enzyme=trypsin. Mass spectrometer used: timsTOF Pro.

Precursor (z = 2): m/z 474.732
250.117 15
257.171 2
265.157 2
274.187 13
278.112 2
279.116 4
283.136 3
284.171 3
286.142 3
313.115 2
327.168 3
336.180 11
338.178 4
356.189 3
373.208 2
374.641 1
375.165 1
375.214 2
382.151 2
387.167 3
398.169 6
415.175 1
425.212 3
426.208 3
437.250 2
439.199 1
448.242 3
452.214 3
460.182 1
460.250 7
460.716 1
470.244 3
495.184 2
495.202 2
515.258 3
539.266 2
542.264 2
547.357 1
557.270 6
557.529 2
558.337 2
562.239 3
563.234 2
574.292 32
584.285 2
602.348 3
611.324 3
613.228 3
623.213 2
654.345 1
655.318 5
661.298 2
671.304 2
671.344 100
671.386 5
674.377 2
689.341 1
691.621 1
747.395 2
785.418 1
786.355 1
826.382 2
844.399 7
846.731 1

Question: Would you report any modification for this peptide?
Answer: No, nothing to report.

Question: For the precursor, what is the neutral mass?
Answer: Neutral mass = 2 × (m/z − 1.00728) = 947.449 Da.

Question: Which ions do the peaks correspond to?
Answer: 250.117: a2+ | 274.187: y2+ | 278.112: b2+ | 327.168: y6-H2O++ | 336.180: y6++ | 375.165: b3+ | 398.169: int. PNAD | 460.250: y4+ | 557.270: y5-NH3+ | 574.292: y5+ | 671.344: y6+

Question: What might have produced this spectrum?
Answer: NYPNADVR [0.98]